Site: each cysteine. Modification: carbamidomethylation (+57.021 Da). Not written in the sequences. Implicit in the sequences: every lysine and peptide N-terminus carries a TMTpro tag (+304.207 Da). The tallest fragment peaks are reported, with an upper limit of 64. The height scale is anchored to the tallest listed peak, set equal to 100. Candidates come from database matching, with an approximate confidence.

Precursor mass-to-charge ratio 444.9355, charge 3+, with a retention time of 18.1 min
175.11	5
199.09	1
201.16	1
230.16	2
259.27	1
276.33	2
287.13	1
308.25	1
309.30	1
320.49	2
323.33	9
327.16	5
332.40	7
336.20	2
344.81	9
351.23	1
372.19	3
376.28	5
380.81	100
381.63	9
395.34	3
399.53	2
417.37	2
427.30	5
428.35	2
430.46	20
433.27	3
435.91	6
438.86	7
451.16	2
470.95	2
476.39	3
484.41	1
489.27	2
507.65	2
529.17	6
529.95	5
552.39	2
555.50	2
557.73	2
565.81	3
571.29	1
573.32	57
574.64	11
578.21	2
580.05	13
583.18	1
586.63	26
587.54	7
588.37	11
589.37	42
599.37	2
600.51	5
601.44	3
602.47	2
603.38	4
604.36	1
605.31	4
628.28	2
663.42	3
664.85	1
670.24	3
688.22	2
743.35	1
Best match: ALRDPTVTR - 99%
PTMs: only the fixed ones | Monoisotopic mass: 1331.7846 Da | Error: +0.1 ppm | Explained intensity: 45% | Cleavages seen: 6 of 8 | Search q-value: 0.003 | Protein: Laminin subunit alpha-5 (Lama5, Q61001) | Position in protein: 282-290 | Taxon: Mus musculus | Residues the ladder does not order: T6-T8
Fragment ions: b(4)++ = 380.81, y(5)+ = 573.32, b(8)++ = 580.05, y(6)++ = 344.81, b(3)++ = 323.33, b(1)+ = 376.28, y(1)+ = 175.11, y(4)+ = 476.39, b(2)+ = 489.27, y(6)+ = 688.22

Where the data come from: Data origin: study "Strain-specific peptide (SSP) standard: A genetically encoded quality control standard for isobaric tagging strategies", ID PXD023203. Sample: Mus musculus. Sample details: material: liver; mixed channels: liver from 8 mouse strains (129S1/SvImJ, A/J, C57BL/6J, CAST/EiJ, NOD/ShiLtJ, NZO/HlLtJ, PWK/PhJ, WSB/EiJ). The proteins were cleaved with trypsin. Instrument: Orbitrap Eclipse, CID. Fragment masses are of low resolution, good to about 0.5 m/z.